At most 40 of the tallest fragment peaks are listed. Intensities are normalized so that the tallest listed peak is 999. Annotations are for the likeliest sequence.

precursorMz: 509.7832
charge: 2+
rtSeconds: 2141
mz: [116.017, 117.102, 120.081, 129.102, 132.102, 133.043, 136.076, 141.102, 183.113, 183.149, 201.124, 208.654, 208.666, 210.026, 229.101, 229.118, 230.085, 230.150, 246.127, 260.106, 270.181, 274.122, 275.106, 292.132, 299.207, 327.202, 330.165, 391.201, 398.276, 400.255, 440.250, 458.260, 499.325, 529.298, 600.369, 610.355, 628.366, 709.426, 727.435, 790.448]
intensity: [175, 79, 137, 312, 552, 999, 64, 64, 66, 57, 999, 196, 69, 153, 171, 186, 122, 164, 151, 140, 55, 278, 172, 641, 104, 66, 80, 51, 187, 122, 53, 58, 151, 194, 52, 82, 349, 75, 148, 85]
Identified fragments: 132.102: y1 +L; 292.132: y2 +C[Carbamidomethyl]; 391.201: y3 +V; 790.448: y7; 229.118: b2 +DL; 330.165: b3 +T; 458.260: b4 +K; 529.298: b5 +A; 628.366: b6 +V; 727.435: b7 +V; 274.122: y2-H2O; 440.250: b4-H2O; 610.355: b6-H2O; 709.426: b7-H2O; 201.124: a2; 600.369: a6; 230.150: internal TK; 260.106: internal VC[Carbamidomethyl]; 270.181: internal AVV; 299.207: internal KAV; 398.276: internal KAVV; 400.255: internal TKAV; 133.043: imm(C(cam))
Candidate peptides:
1. DLTKAVVC[Carbamidomethyl]L, probability 0.99
Modified residues: carbamidomethylation on C8
Calculated monoisotopic mass: 1017.5529 Da
Precursor mass error: -1.0 ppm
Explained intensity: 72%
Bond coverage: 7 of 8

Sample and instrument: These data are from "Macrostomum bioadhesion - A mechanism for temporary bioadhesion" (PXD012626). Sample source (organism): Macrostomum lignano. The sample: strain: DV1; material: adhesive footprints. Proteolysis was carried out with chymotrypsin. How were the spectra acquired? On Q Exactive, using HCD.